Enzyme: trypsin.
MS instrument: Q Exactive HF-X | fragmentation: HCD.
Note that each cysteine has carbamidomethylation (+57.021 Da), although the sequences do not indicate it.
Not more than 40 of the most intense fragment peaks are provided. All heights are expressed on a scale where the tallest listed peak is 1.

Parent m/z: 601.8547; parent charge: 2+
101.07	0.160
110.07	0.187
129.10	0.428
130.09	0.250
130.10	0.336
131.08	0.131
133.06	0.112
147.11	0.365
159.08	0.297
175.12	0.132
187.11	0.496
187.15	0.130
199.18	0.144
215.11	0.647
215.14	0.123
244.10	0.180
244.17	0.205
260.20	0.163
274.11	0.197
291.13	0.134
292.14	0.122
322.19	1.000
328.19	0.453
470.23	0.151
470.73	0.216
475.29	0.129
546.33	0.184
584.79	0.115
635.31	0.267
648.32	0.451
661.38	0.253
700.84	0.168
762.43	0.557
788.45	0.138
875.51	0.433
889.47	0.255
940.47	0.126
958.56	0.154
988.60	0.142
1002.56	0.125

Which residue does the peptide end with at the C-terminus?
K, that is, lysine.

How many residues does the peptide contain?
11 residues.

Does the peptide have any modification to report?
No.

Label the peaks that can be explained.
y1 147.11, y2 244.17, y6 661.38, y7 762.43, y8 875.51, y9 988.60, b2 215.11, b3 328.19, y1-H2O 129.10, y1-NH3 130.09, y6-H2O++ 322.19, a2 187.11

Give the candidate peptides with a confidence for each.
DVILTSAMKPK - high

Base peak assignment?
The ion observed at m/z 322.19 is y6-H2O++. It represents the last 6 residues (SAMKPK), charge 2+ after loss of water.

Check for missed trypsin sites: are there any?
There are none.